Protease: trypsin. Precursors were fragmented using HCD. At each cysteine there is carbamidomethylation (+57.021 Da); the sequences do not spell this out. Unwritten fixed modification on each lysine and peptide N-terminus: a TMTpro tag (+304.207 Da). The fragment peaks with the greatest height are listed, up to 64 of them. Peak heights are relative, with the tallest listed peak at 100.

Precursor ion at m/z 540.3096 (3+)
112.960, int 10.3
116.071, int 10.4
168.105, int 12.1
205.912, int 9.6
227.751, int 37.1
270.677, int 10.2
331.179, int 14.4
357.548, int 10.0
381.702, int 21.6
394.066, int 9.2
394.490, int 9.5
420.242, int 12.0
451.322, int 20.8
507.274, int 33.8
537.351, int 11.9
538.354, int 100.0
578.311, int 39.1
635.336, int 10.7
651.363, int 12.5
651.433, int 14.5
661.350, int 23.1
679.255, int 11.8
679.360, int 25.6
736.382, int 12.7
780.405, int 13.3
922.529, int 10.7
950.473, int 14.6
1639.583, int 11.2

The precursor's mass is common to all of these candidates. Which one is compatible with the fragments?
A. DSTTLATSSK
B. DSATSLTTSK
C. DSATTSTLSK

C.

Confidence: 99%
Interpreted peaks:
538.35,y2
578.31,b3
507.27,b2
679.36,b4
661.35,b4-18
451.32,y1
950.47,b7-18
651.43,y3
780.41,b5
651.36,a4
420.24,b1